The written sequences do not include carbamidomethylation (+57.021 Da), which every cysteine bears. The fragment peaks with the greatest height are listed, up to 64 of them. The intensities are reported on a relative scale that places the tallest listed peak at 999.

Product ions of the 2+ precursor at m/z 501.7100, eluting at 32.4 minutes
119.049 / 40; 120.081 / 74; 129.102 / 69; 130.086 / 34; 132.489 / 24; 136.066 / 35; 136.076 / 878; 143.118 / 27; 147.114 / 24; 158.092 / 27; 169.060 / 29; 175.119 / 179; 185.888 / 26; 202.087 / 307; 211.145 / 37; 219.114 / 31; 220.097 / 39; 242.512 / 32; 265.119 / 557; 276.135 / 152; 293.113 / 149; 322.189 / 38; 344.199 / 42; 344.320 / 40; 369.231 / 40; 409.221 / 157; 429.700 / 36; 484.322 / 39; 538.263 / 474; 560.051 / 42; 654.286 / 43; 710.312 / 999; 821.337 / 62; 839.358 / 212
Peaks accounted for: y6+ = 710.312; immonium Y = 136.076; a2+ = 265.119; y4+ = 538.263; y7+ = 839.358; y1+ = 175.119; y3+ = 409.221; b2+ = 293.113; immonium F = 120.081; y7-H2O+ = 821.337; y2+ = 322.189; y1-NH3+ = 158.092
Candidates, best first:
- YEGDESFR, 90%
Mods: none; Calculated mass: 1001.4090 Da; Error: -3.6 ppm; Backbone bonds with an ion: 6 of 7; Protein's organism: Homo sapiens; Order not shown by the fragments: G3-D4

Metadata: The material is from Homo sapiens. Spectra were acquired by HCD fragmentation.